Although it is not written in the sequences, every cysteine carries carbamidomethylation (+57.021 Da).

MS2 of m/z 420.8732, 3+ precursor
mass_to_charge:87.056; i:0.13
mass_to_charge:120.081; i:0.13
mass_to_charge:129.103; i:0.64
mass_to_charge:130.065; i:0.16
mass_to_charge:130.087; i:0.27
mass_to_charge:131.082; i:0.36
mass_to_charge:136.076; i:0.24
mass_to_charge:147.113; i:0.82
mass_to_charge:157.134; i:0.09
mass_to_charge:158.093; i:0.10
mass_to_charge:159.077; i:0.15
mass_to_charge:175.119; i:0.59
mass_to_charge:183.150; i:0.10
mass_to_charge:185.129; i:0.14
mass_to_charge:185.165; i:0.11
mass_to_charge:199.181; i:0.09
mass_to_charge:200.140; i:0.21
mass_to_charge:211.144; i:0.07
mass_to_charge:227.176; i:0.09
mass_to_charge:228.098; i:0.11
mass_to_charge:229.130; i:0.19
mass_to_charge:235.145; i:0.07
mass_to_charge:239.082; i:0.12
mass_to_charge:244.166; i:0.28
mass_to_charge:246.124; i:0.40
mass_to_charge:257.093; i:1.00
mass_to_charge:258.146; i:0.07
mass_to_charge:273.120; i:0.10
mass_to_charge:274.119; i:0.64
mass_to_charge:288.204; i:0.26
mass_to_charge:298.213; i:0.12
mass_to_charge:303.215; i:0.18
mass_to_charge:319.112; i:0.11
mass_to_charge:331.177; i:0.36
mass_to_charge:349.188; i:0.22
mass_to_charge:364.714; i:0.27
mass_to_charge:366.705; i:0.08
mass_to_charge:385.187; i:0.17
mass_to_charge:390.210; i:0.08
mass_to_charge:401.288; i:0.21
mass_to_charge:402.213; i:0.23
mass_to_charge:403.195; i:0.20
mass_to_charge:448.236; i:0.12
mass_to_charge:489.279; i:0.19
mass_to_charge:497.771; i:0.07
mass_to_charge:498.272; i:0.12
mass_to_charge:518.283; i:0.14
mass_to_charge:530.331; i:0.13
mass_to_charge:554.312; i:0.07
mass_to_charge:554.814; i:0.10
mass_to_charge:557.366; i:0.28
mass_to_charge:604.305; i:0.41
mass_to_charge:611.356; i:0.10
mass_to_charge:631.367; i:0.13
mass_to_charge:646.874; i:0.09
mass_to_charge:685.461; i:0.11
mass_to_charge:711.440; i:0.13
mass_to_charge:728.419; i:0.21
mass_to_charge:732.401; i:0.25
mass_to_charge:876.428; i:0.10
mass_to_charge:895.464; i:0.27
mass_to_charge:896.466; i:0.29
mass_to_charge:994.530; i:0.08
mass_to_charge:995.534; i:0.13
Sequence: VVSY(ph)TIEELK - toss-up, 45%; or VVS(ph)YTIEELK - toss-up, 40%
Positional isomers that this scan does not fully resolve.
Assigned peaks (best match): 147.11 -> y1+, 518.28 -> y4+, 631.37 -> y5+, 129.10 -> y1-H2O+, 130.09 -> y1-NH3+, 136.08 -> imm. Y

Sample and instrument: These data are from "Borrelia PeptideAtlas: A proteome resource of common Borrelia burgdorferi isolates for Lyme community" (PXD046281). Species of origin: Borreliella burgdorferi.